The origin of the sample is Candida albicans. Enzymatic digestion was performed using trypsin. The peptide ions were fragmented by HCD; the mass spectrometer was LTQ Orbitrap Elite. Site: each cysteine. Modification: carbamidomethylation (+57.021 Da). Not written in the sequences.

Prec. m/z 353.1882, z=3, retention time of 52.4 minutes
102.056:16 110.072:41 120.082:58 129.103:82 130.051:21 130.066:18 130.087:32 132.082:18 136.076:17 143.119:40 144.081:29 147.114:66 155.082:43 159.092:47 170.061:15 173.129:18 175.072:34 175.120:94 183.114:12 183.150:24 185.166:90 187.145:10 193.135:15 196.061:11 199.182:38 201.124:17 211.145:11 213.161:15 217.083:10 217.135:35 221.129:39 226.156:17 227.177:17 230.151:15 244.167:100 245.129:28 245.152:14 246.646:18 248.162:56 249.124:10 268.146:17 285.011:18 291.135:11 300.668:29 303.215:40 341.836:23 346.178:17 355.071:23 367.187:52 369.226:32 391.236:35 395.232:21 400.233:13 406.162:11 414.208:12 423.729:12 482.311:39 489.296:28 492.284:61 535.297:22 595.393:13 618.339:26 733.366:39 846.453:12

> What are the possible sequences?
{"NPLDEWKR": "confident, 99%"}

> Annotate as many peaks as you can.
175.12 y(1), 303.22 y(2), 489.30 y(3), 245.15 y(3)++, 618.34 y(4), 733.37 y(5), 367.19 y(5)++, 846.45 y(6), 423.73 y(6)++, 300.67 y(4)-H2O++, 102.06 imm(E), 159.09 imm(W)

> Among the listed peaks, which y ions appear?
y1, y2, y3, y4, y5 and y6.

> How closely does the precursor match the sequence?
The theoretical value, m/z 353.1857, yields a relative error of +7.1 ppm.

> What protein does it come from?
Cam1-1p (CAM1-1, A0A1D8PNN8), residues 268 to 275; it is shared, with other genes numbering 1.